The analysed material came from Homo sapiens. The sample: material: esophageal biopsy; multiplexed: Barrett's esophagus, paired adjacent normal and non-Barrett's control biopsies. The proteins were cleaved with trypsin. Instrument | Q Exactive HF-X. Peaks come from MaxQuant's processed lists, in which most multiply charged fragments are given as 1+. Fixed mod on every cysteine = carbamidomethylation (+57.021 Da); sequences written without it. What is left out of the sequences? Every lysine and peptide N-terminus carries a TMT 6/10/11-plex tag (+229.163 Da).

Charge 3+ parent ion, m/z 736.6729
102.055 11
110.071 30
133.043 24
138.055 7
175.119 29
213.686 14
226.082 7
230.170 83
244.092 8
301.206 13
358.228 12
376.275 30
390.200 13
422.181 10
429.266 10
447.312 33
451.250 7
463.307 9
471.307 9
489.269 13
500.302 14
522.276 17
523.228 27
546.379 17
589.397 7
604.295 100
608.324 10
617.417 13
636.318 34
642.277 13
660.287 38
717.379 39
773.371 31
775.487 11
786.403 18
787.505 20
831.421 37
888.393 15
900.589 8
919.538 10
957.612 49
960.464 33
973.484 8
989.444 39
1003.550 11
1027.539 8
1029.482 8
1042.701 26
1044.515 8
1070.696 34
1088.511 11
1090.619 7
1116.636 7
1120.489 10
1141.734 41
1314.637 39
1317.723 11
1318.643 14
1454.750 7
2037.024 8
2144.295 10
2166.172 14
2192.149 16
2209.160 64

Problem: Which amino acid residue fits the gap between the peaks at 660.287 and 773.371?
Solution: The residue matching the gap of 113.084 is leucine or isoleucine (L/I), residue mass 113.084.

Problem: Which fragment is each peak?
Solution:
m/z 175.119: y1
m/z 422.181: y3
m/z 523.228: y4
m/z 660.287: y5
m/z 773.371: y6
m/z 888.393: y7
m/z 989.444: y8
m/z 1088.511: y9
m/z 390.200: b1
m/z 489.269: b2
m/z 604.295: b3
m/z 717.379: b4
m/z 831.421: b5
m/z 960.464: b6
m/z 1120.489: b7
m/z 642.277: y5-H2O
m/z 102.055: Imm-E
m/z 110.071: Imm-H
m/z 133.043: Imm-C(cam)
m/z 230.170: whole tag

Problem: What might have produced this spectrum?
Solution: CVDINECVTDLHTCSR (firm)

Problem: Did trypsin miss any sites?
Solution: No missed sites.

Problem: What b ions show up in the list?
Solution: b1, b2, b3, b4, b5, b6 and b7.